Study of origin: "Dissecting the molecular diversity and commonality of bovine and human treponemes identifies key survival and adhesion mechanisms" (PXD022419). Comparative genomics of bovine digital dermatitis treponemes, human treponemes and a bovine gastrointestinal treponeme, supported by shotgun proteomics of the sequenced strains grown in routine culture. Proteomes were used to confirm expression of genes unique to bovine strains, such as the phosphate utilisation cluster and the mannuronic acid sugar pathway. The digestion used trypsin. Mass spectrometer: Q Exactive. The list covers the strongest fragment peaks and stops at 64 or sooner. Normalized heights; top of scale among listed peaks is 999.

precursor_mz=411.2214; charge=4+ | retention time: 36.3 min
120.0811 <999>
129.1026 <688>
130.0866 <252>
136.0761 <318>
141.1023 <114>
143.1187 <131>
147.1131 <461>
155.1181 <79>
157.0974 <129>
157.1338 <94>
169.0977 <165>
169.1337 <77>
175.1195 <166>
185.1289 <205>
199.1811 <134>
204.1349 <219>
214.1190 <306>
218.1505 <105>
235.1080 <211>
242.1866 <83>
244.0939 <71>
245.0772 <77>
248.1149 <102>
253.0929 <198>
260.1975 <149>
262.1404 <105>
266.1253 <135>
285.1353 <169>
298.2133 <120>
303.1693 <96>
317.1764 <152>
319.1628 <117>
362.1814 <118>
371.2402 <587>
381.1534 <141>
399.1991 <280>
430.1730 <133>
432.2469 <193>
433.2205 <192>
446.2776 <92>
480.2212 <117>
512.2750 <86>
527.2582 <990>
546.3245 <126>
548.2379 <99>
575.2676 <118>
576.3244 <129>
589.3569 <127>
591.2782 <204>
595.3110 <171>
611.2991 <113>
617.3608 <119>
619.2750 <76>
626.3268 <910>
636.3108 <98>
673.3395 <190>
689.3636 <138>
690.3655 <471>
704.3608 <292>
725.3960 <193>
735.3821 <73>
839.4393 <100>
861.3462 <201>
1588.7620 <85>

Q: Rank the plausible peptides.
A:
1. IKEDFAVNVVGAHDK: 99%

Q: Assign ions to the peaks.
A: {"120.0811": "imm. F", "129.1026": "y1-18", "130.0866": "y1-17", "147.1131": "y1", "242.1866": "b2", "262.1404": "y2", "266.1253": "int GAH", "381.1534": "int GAHD", "399.1991": "y3", "527.2582": "y5", "626.3268": "y6", "704.3608": "b6", "725.3960": "y7", "839.4393": "y8"}

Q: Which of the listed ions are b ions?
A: b2 and b6.

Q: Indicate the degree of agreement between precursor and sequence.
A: The error is +2.6 ppm, given a calculated m/z of 411.2203.

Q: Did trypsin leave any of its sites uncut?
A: Total missed: 1 (after K2).